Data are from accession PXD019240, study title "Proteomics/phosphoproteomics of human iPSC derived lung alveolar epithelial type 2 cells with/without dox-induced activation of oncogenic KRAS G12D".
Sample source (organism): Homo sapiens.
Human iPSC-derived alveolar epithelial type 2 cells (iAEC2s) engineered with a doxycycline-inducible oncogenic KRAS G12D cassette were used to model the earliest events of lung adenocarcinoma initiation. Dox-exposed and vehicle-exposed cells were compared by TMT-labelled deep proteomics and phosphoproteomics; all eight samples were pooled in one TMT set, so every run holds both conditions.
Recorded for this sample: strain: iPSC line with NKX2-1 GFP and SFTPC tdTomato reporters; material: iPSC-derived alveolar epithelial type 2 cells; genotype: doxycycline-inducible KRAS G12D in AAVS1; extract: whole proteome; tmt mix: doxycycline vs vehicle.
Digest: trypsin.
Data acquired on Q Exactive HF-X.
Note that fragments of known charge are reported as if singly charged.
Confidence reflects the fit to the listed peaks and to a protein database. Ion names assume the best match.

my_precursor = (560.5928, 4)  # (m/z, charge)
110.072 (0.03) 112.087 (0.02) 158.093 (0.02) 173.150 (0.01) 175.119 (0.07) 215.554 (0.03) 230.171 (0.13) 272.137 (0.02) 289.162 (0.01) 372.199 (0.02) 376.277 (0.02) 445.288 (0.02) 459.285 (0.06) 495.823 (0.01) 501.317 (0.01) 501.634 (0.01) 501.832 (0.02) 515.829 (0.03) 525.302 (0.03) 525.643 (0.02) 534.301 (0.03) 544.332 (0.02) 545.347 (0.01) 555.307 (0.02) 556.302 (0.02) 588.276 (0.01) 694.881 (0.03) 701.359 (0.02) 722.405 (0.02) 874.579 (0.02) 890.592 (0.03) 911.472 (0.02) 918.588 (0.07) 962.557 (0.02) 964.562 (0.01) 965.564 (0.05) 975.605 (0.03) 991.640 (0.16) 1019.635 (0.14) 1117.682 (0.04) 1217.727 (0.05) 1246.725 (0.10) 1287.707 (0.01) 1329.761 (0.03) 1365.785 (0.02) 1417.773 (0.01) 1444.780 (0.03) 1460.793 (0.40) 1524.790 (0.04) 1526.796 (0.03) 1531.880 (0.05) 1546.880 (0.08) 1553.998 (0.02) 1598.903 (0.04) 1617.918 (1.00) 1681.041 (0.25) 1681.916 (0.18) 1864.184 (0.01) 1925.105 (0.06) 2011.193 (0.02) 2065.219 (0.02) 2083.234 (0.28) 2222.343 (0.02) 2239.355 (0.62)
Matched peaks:
ion	m/z
y1	175.12
y8	911.47
y10	1365.79
b4	874.58
b8	1554.00
y1-NH3	158.09
prec	2239.36
imm. H	110.07
imm. R-NH3	112.09
tag ion	230.17
Putative peptide: [TMT6plex]-STVK[TMT6plex]PK[TMT6plex]PQLSHSSR (high)
Mods: a TMT 6/10/11-plex tag on the N-terminus, a TMT 6/10/11-plex tag on K4 and a TMT 6/10/11-plex tag on K6; Theoretical neutral mass: 2238.3417 Da; Precursor error: +0.2 ppm; Bonds covered: 4 of 13; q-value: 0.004; Source protein: E3 ubiquitin-protein ligase RBBP6 (RBBP6, Q7Z6E9); Species: Homo sapiens